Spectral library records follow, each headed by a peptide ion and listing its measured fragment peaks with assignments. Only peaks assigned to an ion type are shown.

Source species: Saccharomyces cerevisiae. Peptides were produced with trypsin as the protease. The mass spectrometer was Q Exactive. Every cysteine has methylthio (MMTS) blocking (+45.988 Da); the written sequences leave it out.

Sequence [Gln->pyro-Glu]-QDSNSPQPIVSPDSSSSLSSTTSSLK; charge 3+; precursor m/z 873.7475
183.149(225) (int(PI-CO))
185.092(107) (int(SP))
198.123(82) (int(PQ-CO))
202.081(181) (int(SN))
211.144(204) (int(PI))
213.086(153) (int(PD))
226.117(523) (int(PQ))
300.119(230) (int(SPD))
310.211(119) (int(PIV))
313.149(47) (int(SPQ))
347.229(117) (y3)
387.151(141) (int(SPDS))
397.243(194) (int(PIVS))
428.139(57) (b4)
434.259(95) (y4)
436.255(171) (int(PQPI))
474.180(51) (int(PDSSS))
497.158(281) (b5-H2O)
515.171(1000) (b5)
535.320(188) (int(PQPIV))
612.221(102) (b6)
622.352(101) (int(PQPIVS))
636.354(154) (y6)
722.273(169) (b7-H2O)
723.259(197) (b7-NH3)
723.387(311) (y7)
740.281(208) (b7)
742.361(126) (y15²⁺)
785.873(123) (y16²⁺)
810.417(937) (y8)
923.502(280) (y9)
933.399(106) (b9-NH3)
940.473(85) (y19²⁺)
1010.530(328) (y10)
1049.487(48) (b10)
1097.559(279) (y11)
1184.603(182) (y12)
1386.652(144) (y14)
1483.708(339) (y15)
1570.746(187) (y16)
1669.807(96) (y17)
Probability correct: 0.99